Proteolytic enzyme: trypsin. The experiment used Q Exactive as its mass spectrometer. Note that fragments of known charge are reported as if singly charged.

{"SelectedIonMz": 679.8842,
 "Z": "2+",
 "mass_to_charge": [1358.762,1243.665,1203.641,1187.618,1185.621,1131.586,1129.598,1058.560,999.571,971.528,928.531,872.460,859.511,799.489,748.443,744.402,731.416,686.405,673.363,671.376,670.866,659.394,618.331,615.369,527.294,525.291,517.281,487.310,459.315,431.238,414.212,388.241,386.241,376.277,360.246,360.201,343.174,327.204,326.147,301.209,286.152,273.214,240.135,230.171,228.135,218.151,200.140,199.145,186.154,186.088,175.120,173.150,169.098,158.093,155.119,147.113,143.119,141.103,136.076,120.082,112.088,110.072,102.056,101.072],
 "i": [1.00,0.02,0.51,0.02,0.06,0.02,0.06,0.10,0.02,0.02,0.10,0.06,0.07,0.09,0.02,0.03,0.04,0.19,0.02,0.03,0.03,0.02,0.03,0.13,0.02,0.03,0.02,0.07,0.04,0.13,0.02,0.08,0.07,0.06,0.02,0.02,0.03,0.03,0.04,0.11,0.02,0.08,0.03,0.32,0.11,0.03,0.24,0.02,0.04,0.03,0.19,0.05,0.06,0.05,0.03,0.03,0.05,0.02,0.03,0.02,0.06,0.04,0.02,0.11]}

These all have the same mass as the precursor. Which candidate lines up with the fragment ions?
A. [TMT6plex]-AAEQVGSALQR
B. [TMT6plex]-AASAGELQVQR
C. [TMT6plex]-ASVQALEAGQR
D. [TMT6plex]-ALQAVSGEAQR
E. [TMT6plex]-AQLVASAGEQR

(C)
Count the b and y ions that match: 4 for A, 3 for B, 16 for C, 4 for D and 4 for E.

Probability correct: 99%
Peak assignments: 101.07: Imm-Q, 102.06: Imm-E, 112.09: Imm-R-NH3, 158.09: y1-NH3, 175.12: y1, 230.17: intact tag, 273.21: a1, 286.15: y2-NH3, 301.21: b1, 343.17: y3-NH3, 360.20: y3, 360.25: a2, 388.24: b2, 414.21: y4-NH3, 431.24: y4, 459.32: a3, 487.31: b3, 615.37: b4, 671.38: precursor-NH3++, 673.36: y6, 686.41: b5, 744.40: y7, 799.49: b6, 872.46: y8, 928.53: b7, 971.53: y9, 999.57: b8, 1058.56: y10, 1358.76: precursor